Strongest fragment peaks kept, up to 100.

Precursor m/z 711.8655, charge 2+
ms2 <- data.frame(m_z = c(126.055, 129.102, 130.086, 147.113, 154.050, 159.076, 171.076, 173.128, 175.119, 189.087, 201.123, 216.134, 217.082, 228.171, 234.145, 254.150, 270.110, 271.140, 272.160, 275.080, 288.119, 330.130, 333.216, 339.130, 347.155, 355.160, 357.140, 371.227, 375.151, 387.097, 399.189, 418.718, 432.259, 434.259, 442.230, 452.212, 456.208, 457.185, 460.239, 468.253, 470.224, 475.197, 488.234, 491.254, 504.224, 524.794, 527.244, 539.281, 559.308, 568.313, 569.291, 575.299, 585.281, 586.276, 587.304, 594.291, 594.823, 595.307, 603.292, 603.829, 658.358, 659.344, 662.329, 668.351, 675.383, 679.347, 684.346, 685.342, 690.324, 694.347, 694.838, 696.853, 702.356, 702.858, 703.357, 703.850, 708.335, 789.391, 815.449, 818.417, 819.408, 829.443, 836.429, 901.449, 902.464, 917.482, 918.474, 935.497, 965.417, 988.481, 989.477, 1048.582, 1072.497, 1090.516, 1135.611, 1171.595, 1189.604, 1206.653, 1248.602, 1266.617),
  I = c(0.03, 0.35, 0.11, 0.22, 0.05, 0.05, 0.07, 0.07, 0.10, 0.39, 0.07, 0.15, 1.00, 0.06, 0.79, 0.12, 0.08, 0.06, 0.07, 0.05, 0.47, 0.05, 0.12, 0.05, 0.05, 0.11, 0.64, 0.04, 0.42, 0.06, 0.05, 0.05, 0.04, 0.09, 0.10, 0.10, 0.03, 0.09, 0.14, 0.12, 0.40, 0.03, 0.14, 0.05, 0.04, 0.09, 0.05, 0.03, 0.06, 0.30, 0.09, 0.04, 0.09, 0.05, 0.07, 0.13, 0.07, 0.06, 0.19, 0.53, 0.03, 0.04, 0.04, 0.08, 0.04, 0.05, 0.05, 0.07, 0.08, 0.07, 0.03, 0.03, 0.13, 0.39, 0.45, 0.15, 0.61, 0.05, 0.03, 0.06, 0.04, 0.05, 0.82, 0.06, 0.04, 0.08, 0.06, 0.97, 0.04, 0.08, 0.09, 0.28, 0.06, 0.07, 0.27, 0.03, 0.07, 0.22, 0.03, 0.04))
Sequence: SEASIVKNC[Carbamidomethyl]TVSK (99%)
Modifications: carbamidomethylation on C9
Mass error: -1.4 ppm
Observed mass: 1421.716 Da
Order not fixed by the main ion series: none
Fragment matches: 147.113 [y1], 234.145 [y2], 333.216 [y3], 434.259 [y4], 594.291 [y5], 708.335 [y6], 836.429 [y7], 418.718 [y7++], 935.497 [y8], 468.253 [y8++], 1048.582 [y9], 524.794 [y9++], 1135.611 [y10], 568.313 [y10++], 1206.653 [y11], 603.829 [y11++], 668.351 [y12++], 217.082 [b2], 288.119 [b3], 375.151 [b4], 488.234 [b5], 587.304 [b6], 829.443 [b8], 989.477 [b9], 1090.516 [b10], 129.102 [y1-H2O], 130.086 [y1-NH3], 216.134 [y2-H2O], 690.324 [y6-H2O], 818.417 [y7-H2O], 819.408 [y7-NH3], 917.482 [y8-H2O], 918.474 [y8-NH3], 559.308 [y10-H2O++], 594.823 [y11-H2O++], 659.344 [y12-H2O++], 270.110 [b3-H2O], 357.140 [b4-H2O], 470.224 [b5-H2O], 569.291 [b6-H2O], 189.087 [a2], 347.155 [a4], 460.239 [a5], 702.858 [p-H2O++], 703.357 [p-NH3++], 159.076 [int. AS], 173.128 [int. SI-CO], 201.123 [int. SI], 228.171 [int. VK], 254.150 [int. ASI-H2O], 272.160 [int. ASI], 275.080 [int. NC[Carbamidomethyl]], 371.227 [int. ASIV], 475.197 [int. NC[Carbamidomethyl]TV], 504.224 [int. KNC[Carbamidomethyl]T]

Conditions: The sample: run type: standard. Method used for fragmentation: HCD. These are synthetic peptides, not a digest.